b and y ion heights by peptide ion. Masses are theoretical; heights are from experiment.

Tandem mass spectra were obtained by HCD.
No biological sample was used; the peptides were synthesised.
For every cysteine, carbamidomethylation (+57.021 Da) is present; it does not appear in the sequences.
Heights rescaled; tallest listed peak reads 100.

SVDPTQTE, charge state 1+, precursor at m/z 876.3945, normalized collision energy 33
picco 575.267: 100 y5
picco 302.135: 22 b3
picco 377.167: 19 y3
picco 690.294: 16 y6
picco 148.060: 15 y1
picco 628.294: 15 b6
picco 187.108: 9 b2
picco 249.108: 9 y2
picco 500.235: 9 b5

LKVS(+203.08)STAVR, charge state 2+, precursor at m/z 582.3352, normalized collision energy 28
picco 242.186: 100 b2
picco 922.484: 60 y7
picco 341.255: 35 b3
picco 823.416: 22 y6
picco 533.304: 21 y5
picco 175.119: 15 y1
picco 525.793: 12 y8^2
picco 446.272: 5 y4
picco 274.187: 3 y2

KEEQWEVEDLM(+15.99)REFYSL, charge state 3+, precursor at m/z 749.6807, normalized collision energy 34
picco 219.134: 100 y2
picco 132.102: 65 y1
picco 830.368: 29 b6
picco 933.422: 27 b14^2
picco 859.888: 21 b13^2
picco 701.325: 16 b5
picco 515.246: 12 b4
picco 929.436: 11 b7
picco 1058.479: 10 b8
picco 1173.506: 10 b9
picco 387.187: 9 b3
picco 814.409: 9 y6
picco 1014.954: 8 b15^2
picco 258.145: 7 b2
picco 351.166: 6 b5^2
picco 382.197: 6 y3
picco 961.445: 6 y7
picco 795.367: 5 b12^2
picco 415.688: 4 b6^2